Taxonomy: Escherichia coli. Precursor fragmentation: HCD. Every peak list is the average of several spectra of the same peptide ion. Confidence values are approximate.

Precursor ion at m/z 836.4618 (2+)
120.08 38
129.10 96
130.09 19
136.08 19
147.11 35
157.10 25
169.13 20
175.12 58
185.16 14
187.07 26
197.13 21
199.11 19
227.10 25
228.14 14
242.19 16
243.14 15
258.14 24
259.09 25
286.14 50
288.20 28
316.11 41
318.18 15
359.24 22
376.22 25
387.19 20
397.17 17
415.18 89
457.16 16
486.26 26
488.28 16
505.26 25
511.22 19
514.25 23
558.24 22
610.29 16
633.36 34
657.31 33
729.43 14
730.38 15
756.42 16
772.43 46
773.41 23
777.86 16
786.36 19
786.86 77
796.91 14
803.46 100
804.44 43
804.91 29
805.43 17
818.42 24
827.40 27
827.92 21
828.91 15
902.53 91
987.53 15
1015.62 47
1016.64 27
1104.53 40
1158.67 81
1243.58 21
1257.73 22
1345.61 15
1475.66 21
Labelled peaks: 147.11 = y1 +K | 376.22 = y3 +TQ | 505.26 = y4 +E | 633.36 = y5 +K | 803.46 = y7 +GI | 902.53 = y8 +V | 1015.62 = y9 +I | 1158.67 = y10 +E[+14.0157] | 1257.73 = y11 +V | 157.10 = b2 +VG | 286.14 = b3 +E | 415.18 = b4 +E | 514.25 = b5 +V | 657.31 = b6 +E[+14.0157] | 130.09 = y1-NH3 | 397.17 = b4-H2O | 129.10 = a2 | 258.14 = a3 | 387.19 = a4 | 486.26 = a5 | 187.07 = internal GE | 242.19 = internal IK | 243.14 = internal VE[+14.0157] | 259.09 = internal EE | 316.11 = internal GEE | 1016.64 = y9 13C
Sequences that fit: {"VGEEVE[+14.0157]IVGIKETQK": "99%"}
Theoretical neutral mass: 1670.9091 Da | Intensity explained: 53%